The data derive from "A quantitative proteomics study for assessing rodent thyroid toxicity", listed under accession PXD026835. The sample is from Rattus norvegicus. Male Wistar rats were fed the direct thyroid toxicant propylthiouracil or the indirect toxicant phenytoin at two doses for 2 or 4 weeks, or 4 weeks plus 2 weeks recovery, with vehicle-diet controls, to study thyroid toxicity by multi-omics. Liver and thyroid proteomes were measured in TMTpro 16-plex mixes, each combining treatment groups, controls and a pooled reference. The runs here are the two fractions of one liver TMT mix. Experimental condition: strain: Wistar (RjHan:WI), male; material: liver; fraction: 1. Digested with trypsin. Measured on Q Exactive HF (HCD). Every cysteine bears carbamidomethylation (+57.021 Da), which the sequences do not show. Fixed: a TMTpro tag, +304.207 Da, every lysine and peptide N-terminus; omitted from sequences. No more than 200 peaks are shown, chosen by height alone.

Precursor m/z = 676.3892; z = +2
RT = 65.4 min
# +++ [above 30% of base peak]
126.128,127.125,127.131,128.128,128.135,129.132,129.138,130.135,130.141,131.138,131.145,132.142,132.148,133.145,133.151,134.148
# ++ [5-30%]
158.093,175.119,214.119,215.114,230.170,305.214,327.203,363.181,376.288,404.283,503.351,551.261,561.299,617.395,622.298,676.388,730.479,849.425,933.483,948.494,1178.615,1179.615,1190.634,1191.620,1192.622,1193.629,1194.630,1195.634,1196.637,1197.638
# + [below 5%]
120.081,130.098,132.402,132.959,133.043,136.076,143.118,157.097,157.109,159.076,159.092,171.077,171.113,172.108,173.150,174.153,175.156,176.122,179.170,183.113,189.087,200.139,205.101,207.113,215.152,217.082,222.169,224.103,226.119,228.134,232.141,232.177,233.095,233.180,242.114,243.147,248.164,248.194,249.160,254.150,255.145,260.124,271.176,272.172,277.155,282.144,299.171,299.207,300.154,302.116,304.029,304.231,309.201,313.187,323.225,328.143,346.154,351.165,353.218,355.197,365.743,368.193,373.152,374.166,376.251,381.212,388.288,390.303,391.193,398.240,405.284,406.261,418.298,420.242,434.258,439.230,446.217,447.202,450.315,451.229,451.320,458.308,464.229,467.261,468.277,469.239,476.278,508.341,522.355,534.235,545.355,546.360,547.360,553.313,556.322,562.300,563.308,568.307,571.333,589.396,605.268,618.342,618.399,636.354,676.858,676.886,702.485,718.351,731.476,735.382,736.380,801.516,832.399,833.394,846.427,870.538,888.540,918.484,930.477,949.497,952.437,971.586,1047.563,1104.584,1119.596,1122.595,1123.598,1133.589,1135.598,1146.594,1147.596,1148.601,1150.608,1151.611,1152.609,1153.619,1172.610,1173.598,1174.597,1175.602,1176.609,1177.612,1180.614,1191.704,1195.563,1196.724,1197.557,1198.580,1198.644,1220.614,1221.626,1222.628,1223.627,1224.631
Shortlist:
  VVNIASTMGR (99%)
Calculated mass: 1350.7614 Da
Matched intensity: 77%
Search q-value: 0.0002
From protein: Retinol dehydrogenase 7 (Rdh7, P55006)
Taxon: Rattus norvegicus
Measured neutral mass: 1350.764 Da
Order taken from the database: none
Assignments: 126.128 (reporter ion), 127.125 (reporter ion), 127.131 (reporter ion), 128.128 (reporter ion), 128.135 (reporter ion), 129.132 (reporter ion), 129.138 (reporter ion), 130.135 (reporter ion), 130.141 (reporter ion), 131.138 (reporter ion), 131.145 (reporter ion), 132.142 (reporter ion), 132.148 (reporter ion), 133.145 (reporter ion), 133.151 (reporter ion), 134.148 (reporter ion), 157.109 (y1-18), 158.093 (y1-17), 159.076 (int(AS)), 171.077 (int(ST-18)), 175.119 (y1), 176.122 (y1+i), 189.087 (int(ST)), 200.139 (int(NI-28)), 205.101 (int(TM-28)), 214.119 (int(VN)), 215.114 (y2-17), 228.134 (int(NI)), 232.141 (y2), 233.095 (int(TM)), 242.114 (int(AST-18)), 260.124 (int(AST)), 299.171 (int(NIA)), 305.214 (whole tag), 327.203 (int(VNI)), 346.154 (y3-17), 363.181 (y3), 368.193 (y7^2), 376.288 (a1), 398.240 (int(VNIA)), 404.283 (b1), 405.284 (b1+i), 446.217 (y4-18), 447.202 (y4-17), 464.229 (y4), 503.351 (b2), 534.235 (y5-17), 551.261 (y5), 589.396 (a3), 605.268 (y6-17), 617.395 (b3), 618.399 (b3+i), 622.298 (y6), 676.388 (prec^2), 676.886 (prec^2+i), 702.485 (a4), 718.351 (y7-17), 730.479 (b4), 731.476 (b4+i), 735.382 (y7), 736.380 (y7+i), 801.516 (b5), 832.399 (y8-17), 849.425 (y8), 870.538 (b6-18), 888.540 (b6), 930.477 (y9-18), 948.494 (y9), 949.497 (y9+i), 971.586 (b7-18)